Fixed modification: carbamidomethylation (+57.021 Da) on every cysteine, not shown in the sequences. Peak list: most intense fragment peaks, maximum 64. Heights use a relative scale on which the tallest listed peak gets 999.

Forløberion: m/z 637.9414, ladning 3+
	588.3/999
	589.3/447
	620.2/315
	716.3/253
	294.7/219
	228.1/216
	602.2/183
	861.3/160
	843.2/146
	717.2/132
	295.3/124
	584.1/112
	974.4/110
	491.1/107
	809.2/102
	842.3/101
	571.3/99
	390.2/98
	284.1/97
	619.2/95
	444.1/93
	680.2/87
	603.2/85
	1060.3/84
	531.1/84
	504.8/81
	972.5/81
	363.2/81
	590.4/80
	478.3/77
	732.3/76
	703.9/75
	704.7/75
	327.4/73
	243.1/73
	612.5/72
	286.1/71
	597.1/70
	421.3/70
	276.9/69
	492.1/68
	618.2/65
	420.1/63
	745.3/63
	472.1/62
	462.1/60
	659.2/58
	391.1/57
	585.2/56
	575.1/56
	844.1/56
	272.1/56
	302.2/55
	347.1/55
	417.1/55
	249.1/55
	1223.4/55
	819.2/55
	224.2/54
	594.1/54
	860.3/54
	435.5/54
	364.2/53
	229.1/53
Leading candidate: [Acetyl]-MADDAGAAGGPGGPGGPGMGNR
Match probability: 60%
Matched peaks:
	588.3/999 = ?
	589.3/447 = ?
	620.2/315 = y15^2
	716.3/253 = ?
	294.7/219 = ?
	228.1/216 = ?
	602.2/183 = ?
	861.3/160 = ?
	843.2/146 = ?
	717.2/132 = ?
	295.3/124 = ?
	584.1/112 = y14^2 or b14^2
	974.4/110 = ?
	491.1/107 = ?
	809.2/102 = ?
	842.3/101 = y9
	571.3/99 = ?
	390.2/98 = ?
	284.1/97 = ?
	619.2/95 = ?
	444.1/93 = ?
	680.2/87 = ?
	603.2/85 = ?
	1060.3/84 = ?
	531.1/84 = ?
	504.8/81 = ?
	972.5/81 = ?
	363.2/81 = ?
	590.4/80 = ?
	478.3/77 = ?
	732.3/76 = ?
	703.9/75 = ?
	704.7/75 = ?
	327.4/73 = ?
	243.1/73 = ?
	612.5/72 = ?
	286.1/71 = ?
	597.1/70 = ?
	421.3/70 = ?
	276.9/69 = ?
	492.1/68 = ?
	618.2/65 = ?
	420.1/63 = ?
	745.3/63 = ?
	472.1/62 = ?
	462.1/60 = ?
	659.2/58 = ?
	391.1/57 = ?
	585.2/56 = ?
	575.1/56 = ?
	844.1/56 = ?
	272.1/56 = y2-NH3
	302.2/55 = ?
	347.1/55 = ?
	417.1/55 = ?
	249.1/55 = ?
	1223.4/55 = ?
	819.2/55 = ?
	224.2/54 = ?
	594.1/54 = ?
	860.3/54 = ?
	435.5/54 = ?
	364.2/53 = ?
	229.1/53 = ?

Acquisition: Species sampled: Homo sapiens. Cleavage enzyme: trypsin. Measurements were performed with Orbitrap Fusion Lumos as the instrument. Fragment masses are of low resolution, good to about 0.5 m/z.